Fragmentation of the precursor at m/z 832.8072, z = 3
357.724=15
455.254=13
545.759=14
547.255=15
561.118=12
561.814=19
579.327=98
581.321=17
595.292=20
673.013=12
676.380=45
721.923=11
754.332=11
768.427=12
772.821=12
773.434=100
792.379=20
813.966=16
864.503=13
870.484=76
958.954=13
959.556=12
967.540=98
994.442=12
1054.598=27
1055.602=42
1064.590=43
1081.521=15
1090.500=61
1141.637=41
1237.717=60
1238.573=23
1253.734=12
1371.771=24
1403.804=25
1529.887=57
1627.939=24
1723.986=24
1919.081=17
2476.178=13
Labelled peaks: -
ID: not identified
Precursor neutral mass: 2495.400 Da

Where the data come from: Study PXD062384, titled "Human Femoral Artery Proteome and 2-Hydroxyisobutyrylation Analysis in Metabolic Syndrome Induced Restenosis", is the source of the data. Sample from Homo sapiens. The digesting enzyme was trypsin. Spectra from timsTOF Pro. The software merged each recognised isotope cluster into one peak at charge 1.